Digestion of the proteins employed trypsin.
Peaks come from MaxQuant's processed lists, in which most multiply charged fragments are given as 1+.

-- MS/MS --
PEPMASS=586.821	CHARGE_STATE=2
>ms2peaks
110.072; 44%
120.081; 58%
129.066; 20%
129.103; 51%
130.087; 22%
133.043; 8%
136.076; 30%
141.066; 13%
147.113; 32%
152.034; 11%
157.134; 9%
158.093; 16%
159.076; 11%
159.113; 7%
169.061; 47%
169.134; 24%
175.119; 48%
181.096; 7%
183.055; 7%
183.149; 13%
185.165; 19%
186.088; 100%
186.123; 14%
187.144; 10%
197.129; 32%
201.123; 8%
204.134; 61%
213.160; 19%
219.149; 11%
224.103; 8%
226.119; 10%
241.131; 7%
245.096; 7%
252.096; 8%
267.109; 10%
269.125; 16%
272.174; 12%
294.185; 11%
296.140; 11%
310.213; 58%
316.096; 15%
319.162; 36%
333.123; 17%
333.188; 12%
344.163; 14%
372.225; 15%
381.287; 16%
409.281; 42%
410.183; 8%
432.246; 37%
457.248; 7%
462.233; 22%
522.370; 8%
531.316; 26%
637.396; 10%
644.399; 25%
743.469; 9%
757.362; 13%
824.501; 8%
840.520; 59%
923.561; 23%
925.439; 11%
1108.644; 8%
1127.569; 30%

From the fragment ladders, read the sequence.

The precursor at m/z 586.821, charge 2+, has a neutral mass of 1171.627 Da.

The y series is read from the C-terminus and starts from water plus a proton (19.018):
y1 147.113: +128.095 = K
y2 204.134: +57.021 = G
y3 319.162: +115.028 = D
y4 432.246: +113.084 = L/I
y5 531.316: +99.070 = V
y6 644.399: +113.083 = L/I
y7 743.469: +99.070 = V
y8 840.520: +97.051 = P
Difference between MH+ and the last y ion: 332.11 = a gap that this step does not resolve

The b series goes from the N-terminus, and its starting value is a proton (1.007):
b2 186.088: +185.081 = tentatively A + N, or G + Q, order unknown
b3 333.123: +147.035 = M(+15.99)

That gives (185.081 Da)M[Oxidation]PVLVLDGK; these steps do not settle the rest. L is written for L/I.

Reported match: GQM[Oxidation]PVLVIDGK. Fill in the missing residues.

GQ weighs 185.080, for the gap of 185.081.
Whole peptide: calculated 1171.627 Da, measured 1171.627.

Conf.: high, 99%
Assigned peaks:
mz,ion
129.103,y1-18
130.087,y1-17
147.113,y1
158.093,a2
169.061,b2-17
186.088,b2
186.123,y2-18
204.134,y2
269.125,b3-64
310.213,int PVL
316.096,b3-17
319.162,y3
333.123,b3
344.163,int M[Oxidation]PV
409.281,int PVLV
432.246,y4
457.248,int M[Oxidation]PVL
531.316,y5
637.396,int PVLVID
644.399,y6
743.469,y7
840.520,y8
923.561,y9-64